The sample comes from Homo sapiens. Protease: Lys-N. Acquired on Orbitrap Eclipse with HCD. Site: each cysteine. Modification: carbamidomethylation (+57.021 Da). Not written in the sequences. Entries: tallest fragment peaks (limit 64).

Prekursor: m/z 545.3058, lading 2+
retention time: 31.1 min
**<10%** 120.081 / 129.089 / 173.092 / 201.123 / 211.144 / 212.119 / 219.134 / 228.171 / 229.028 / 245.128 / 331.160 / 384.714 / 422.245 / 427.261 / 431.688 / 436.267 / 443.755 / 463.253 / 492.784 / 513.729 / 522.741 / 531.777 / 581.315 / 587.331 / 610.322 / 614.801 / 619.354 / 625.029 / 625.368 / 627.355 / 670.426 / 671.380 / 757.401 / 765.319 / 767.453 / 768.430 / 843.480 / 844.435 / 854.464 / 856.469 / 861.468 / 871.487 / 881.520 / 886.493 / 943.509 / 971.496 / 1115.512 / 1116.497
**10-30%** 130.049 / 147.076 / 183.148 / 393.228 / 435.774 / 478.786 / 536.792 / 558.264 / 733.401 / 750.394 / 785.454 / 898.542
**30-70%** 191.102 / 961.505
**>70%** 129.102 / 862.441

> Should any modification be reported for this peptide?
No, none to report.

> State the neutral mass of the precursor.
Neutral mass: 1088.597 Da; formula: (m/z − 1.00728) × 2.

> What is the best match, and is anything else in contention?
KVENRPFLS 0.99

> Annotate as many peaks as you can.
120.081,imm(F)
201.123,y2-18
211.144,b2-17
219.134,y2
228.171,b2
463.253,y4
492.784,b8^2
536.792,parent-17^2
610.322,b5-17
619.354,y5
627.355,b5
733.401,y6
843.480,a7
844.435,y7-18
854.464,b7-17
862.441,y7
871.487,b7
943.509,y8-18
961.505,y8